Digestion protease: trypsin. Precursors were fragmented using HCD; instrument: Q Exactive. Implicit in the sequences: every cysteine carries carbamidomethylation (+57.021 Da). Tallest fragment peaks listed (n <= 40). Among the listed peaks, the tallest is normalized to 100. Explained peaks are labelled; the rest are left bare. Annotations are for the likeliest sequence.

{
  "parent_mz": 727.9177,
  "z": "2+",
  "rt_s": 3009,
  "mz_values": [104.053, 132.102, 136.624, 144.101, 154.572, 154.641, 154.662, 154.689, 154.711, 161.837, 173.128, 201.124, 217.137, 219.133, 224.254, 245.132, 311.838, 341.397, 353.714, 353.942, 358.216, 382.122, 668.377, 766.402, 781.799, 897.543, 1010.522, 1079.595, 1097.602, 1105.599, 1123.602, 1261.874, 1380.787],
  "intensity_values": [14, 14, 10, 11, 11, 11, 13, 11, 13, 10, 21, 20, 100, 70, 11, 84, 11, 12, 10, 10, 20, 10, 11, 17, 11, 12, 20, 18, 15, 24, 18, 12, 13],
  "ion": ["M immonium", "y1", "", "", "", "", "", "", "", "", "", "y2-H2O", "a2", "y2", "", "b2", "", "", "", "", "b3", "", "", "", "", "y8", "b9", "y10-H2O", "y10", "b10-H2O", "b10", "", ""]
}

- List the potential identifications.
  MLLAELTHTLLSL
How sure: very strong

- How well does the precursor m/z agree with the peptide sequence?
  That is an error of -0.4 ppm, since the calculated m/z is 727.9180.